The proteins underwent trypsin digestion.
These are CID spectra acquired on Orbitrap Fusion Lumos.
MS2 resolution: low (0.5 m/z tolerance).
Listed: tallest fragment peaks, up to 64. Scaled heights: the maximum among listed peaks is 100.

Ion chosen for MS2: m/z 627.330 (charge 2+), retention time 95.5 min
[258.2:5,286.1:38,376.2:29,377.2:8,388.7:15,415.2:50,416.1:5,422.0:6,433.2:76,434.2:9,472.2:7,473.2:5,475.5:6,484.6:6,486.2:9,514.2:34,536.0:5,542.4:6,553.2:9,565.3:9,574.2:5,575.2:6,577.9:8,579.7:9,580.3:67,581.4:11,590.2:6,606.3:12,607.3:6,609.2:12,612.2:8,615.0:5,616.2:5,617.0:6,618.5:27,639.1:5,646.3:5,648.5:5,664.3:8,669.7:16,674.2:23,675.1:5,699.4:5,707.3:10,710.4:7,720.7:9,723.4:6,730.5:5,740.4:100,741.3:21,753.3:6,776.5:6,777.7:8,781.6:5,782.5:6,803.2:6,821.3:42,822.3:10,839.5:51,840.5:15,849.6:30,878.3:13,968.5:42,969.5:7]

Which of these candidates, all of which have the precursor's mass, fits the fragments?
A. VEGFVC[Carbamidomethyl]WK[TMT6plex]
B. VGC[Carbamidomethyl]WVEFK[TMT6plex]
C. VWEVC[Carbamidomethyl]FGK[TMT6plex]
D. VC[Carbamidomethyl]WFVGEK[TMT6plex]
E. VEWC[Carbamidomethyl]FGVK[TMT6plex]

Chosen: C (VWEVC[Carbamidomethyl]FGK[TMT6plex]). Number of matched b and y ions: 8 for A, 3 for B, 14 for C, 3 for D and 7 for E.

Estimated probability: 0.99
Annotation:
mz,ion
258.2,a2
286.1,b2
376.2,y1
377.2,y1 13C
415.2,b3
416.1,b3 13C
433.2,y2
434.2,y2 13C
486.2,a4
514.2,b4
577.9,y7++
580.3,y3
581.4,y3 13C
618.5,precursor-H2O++
646.3,a5
674.2,b5
675.1,b5 13C
723.4,y4-NH3
740.4,y4
741.3,y4 13C
803.2,b6-H2O
821.3,b6
822.3,b6 13C
839.5,y5
840.5,y5 13C
878.3,b7
968.5,y6
969.5,y6 13C